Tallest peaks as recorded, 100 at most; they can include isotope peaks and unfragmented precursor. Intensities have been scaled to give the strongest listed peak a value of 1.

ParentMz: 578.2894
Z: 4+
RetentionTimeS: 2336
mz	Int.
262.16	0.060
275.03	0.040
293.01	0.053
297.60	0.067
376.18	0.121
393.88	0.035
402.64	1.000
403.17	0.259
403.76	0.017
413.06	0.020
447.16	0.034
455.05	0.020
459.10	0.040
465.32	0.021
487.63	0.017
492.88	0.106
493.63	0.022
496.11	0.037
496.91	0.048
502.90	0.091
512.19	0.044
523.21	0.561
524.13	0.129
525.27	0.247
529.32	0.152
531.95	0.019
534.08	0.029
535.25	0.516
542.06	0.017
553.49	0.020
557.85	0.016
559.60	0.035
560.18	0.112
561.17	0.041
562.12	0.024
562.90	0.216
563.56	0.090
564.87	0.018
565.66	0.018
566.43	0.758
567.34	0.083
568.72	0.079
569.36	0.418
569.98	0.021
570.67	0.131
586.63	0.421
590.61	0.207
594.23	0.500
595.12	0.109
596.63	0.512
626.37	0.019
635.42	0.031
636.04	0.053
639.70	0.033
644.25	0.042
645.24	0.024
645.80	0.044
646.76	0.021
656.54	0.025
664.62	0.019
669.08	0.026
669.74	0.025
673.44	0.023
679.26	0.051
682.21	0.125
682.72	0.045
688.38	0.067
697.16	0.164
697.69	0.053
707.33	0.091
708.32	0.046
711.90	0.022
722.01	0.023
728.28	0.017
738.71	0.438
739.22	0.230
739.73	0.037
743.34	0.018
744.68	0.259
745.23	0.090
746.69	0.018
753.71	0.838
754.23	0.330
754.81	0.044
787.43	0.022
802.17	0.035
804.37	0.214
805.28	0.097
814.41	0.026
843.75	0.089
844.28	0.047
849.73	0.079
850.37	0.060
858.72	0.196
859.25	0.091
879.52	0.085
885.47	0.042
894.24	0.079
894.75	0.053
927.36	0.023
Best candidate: KGETFSCM(ox)VGHEALPLAFTQK
Confidence: 0.98
Modifications: oxidation on M8; Precursor mass error: +4.4 ppm; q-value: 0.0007; Precursor neutral mass: 2309.128 Da
Identified fragments: 402.64 y7(2+) | 753.71 b14(2+) | 523.21 y4 | 535.25 b15(3+) or a5 | 594.23 y5 | 804.37 y7 | 858.72 b16(2+) | 524.13 y4 iso1 | 376.18 y3 | 595.12 y5 iso1 | 805.28 y7 iso1 | 502.90 b14(3+) | 707.33 y6 | 745.23 b14-NH3(2+) or b14-H2O(2+) | 708.32 y6 iso1 | 275.03 y2

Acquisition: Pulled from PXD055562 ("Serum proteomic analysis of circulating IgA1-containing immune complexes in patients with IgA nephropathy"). Sample source (organism): Homo sapiens. The study asks which serum proteins travel with IgA1 in circulating immune complexes in IgA nephropathy. Serum IgA1 from patients and healthy controls was purified and separated by size exclusion chromatography into three molecular forms: immune complexes, polymeric IgA1 and monomeric IgA1. Each form was proteolytically digested and its proteome profiled by LC-MS. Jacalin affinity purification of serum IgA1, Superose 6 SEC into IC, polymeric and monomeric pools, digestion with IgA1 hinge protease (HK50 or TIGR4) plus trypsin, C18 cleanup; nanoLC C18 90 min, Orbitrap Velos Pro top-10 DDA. Enzyme: trypsin. Data were collected on LTQ Orbitrap Velos. MS2 resolution: low (0.5 m/z tolerance).